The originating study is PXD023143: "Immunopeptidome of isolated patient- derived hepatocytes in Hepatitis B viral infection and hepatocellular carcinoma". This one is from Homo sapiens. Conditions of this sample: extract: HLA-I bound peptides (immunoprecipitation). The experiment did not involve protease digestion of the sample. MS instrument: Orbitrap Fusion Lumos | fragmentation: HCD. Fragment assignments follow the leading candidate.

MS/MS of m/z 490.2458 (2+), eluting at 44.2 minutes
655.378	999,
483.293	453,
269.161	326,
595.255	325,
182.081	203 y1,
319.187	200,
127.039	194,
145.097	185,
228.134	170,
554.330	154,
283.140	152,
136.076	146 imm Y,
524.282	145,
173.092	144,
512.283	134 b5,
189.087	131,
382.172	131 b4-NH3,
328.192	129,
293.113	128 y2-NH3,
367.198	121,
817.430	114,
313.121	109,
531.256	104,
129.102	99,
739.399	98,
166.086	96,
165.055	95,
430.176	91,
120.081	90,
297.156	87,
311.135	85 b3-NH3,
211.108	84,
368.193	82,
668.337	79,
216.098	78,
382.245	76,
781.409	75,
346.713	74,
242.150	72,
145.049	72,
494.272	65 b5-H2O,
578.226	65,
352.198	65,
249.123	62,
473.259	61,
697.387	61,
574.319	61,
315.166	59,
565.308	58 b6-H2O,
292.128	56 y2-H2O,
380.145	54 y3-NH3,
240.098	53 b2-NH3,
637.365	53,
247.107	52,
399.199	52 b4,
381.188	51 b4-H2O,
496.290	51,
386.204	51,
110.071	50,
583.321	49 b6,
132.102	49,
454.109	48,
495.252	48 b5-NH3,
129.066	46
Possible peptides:
1) QQAALASQY, probability 99%
Calculated mass: 978.4771 Da
Intensity explained: 17%
Bonds covered: 4 of 8
Protein: Protein PRRC2C (PRRC2C, Q9Y520)
Location: 233-241
Species: Homo sapiens
Order not fixed by the main ion series: Q1-A4, S7-Q8
Probably mixed in: VQSAPGQM(ox)F [z=2] - y1 166.09, b2 228.13, y2 313.12, b3 315.17, b4 386.20, y5 595.26, b7 668.34